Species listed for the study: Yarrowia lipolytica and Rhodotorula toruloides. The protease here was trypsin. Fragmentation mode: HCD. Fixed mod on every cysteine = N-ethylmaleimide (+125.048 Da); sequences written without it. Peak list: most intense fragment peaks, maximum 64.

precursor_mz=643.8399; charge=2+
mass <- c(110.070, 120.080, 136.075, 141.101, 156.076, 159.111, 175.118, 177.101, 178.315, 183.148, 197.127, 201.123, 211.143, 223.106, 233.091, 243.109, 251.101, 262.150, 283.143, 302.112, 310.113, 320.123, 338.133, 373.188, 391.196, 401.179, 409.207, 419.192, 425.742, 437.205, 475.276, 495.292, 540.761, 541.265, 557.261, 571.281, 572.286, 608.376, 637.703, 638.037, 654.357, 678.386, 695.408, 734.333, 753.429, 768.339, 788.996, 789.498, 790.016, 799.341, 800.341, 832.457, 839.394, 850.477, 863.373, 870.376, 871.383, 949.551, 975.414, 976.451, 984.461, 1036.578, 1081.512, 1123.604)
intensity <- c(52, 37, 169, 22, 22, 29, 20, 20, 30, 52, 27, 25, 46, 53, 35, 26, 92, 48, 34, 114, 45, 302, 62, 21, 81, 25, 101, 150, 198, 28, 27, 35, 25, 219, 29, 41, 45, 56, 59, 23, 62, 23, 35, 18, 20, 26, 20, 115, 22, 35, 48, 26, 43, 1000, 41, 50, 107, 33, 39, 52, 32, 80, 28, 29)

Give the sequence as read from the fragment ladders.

For the precursor at m/z 643.8399 in charge state 2+, the neutral mass is 1285.665 Da.

y ladder, starting at 19.018 for water plus a proton, read from the C-terminus:
y1 156.076: +137.058 = H
y2 243.109: +87.033 = S
y 541.265: +298.156 = residues not identified by this step
y 654.357: +113.092 = L/I
y 753.429: +99.072 = V
y 850.477: +97.048 = P
y 949.551: +99.074 = V
y 1036.578: +87.027 = S
y 1123.604: +87.026 = S
Mass difference, last y ion to MH+: 163.07 = Y

Reading the b ions from the N-terminus, with a proton (1.007) as the start:
b2 251.101: +250.094 = a gap that could be S + Y
b3 338.133: +87.032 = S
b4 437.205: +99.072 = V

Sequence with mass gaps: YSSVPVL[gap 298.156]SH. Mass does not tell L from I, so L stands for either.

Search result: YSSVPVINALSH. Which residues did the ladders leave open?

NAL weighs 298.164, for the gap of 298.156.
Calculated mass 1285.667 Da; observed 1285.665 Da.

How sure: confident, 99%
Ion assignments: {"110.070": "Imm-H", "136.075": "Imm-Y", "156.076": "y1", "197.127": "int VP", "201.123": "int LS", "223.106": "a2", "233.091": "b2-H2O", "243.109": "y2", "251.101": "b2", "320.123": "b3-H2O", "338.133": "b3", "409.207": "a4", "419.192": "b4-H2O", "425.742": "y8^2", "437.205": "b4", "475.276": "y9^2", "495.292": "int PVINA", "541.265": "y5", "608.376": "int PVINAL", "654.357": "y6", "753.429": "y7", "832.457": "y8-H2O", "850.477": "y8", "949.551": "y9", "1036.578": "y10", "1123.604": "y11"}